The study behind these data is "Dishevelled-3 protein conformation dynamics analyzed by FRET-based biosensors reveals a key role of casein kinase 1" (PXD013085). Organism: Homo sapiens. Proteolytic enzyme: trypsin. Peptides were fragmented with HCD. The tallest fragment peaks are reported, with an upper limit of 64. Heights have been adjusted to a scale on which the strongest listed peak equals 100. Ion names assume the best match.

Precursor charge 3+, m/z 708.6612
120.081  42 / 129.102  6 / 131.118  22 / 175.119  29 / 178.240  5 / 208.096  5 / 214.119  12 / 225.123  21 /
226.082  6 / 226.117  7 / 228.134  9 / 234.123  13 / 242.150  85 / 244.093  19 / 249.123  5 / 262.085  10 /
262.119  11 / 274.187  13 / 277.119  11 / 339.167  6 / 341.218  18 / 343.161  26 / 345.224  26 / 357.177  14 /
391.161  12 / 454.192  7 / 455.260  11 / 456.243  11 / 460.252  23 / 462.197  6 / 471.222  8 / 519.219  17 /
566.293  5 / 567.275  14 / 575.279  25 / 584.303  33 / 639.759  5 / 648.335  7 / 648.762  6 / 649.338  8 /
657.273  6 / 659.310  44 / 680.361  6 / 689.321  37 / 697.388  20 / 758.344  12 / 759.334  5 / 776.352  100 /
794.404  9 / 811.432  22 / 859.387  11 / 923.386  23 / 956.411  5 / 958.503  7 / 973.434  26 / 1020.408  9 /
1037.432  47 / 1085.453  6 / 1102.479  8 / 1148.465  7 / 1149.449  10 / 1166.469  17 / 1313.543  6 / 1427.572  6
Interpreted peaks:
* 175.119 = y1 +R
* 274.187 = y2 +V
* 345.224 = y3 +A
* 460.252 = y4 +D
* 575.279 = y5 +D
* 689.321 = y6 +N
* 776.352 = y7 +S
* 923.386 = y8 +M[Oxidation]
* 462.197 = y8^2
* 1037.432 = y9 +N
* 519.219 = y9^2
* 1166.469 = y10 +E
* 1313.543 = y11 +F
* 657.273 = y11^2
* 1427.572 = y12 +N
* 242.150 = b2 +LQ
* 341.218 = b3 +V
* 455.260 = b4 +N
* 584.303 = b5 +E
* 697.388 = b6 +I
* 811.432 = b7 +N
* 958.503 = b8 +F
* 758.344 = y7-H2O
* 859.387 = y8-CH4SO
* 973.434 = y9-CH4SO
* 1020.408 = y9-NH3
* 1102.479 = y10-CH4SO
* 1148.465 = y10-H2O
* 1149.449 = y10-NH3
* 648.762 = y11-NH3^2
* 225.123 = b2-NH3
* 566.293 = b5-H2O
* 567.275 = b5-NH3
* 680.361 = b6-NH3
* 794.404 = b7-NH3
* 214.119 = int. VN
* 226.082 = int. NE-H2O
* 228.134 = int. QV
* 234.123 = int. NF-CO
* 244.093 = int. NE
* 249.123 = int. FE-CO
* 262.085 = int. NM[Oxidation]
* 262.119 = int. NF
* 277.119 = int. FE
* 339.167 = int. NEI-H2O
* 343.161 = int. VNE
* 357.177 = int. NEI
* 391.161 = int. NFE
* 456.243 = int. VNEI
* 471.222 = int. QVNE
* 120.081 = immonium F
Leading candidate: LQVNEINFENM[Oxidation]SNDDAVR
Confidence: high
PTMs: oxidation on M11 | Chemical formula: C87H138N26O34S | Monoisotopic mass: 2122.9589 Da | Precursor error: +1.3 ppm | Bond coverage: 16 of 17 | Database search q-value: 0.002 | Organism: Homo sapiens | Measured neutral mass: 2122.962 Da | Peptide ends: one end was not made by the enzyme | Stretches of unproven order: L1-Q2